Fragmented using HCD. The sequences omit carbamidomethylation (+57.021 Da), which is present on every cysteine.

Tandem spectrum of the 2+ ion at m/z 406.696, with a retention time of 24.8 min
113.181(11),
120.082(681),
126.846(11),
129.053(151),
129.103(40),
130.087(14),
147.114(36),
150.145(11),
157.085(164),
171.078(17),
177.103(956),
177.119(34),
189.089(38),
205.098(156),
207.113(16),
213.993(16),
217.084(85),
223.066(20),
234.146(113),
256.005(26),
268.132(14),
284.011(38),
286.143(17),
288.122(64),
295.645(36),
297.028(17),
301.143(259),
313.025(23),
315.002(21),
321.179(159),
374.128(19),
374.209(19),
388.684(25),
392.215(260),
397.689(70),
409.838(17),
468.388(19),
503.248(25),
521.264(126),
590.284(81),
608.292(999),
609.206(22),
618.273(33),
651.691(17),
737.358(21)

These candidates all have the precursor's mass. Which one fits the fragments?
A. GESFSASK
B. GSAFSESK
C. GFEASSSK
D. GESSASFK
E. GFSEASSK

E = GFSEASSK. Counting the matched b and y ions gives 3 for A, 2 for B, 5 for C, 1 for D and 7 for E.

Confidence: 99%
Interpreted peaks: 120.082 immonium F | 129.103 y1-H2O | 130.087 y1-NH3 | 147.114 y1 | 177.103 a2 | 189.089 int. SE-CO | 205.098 b2 | 217.084 int. SE | 234.146 y2 | 288.122 int. SEA | 295.645 y6-H2O 2+ | 321.179 y3 | 374.209 y4-H2O | 392.215 y4 | 397.689 precursor-H2O 2+ | 503.248 y5-H2O | 521.264 y5 | 590.284 y6-H2O | 608.292 y6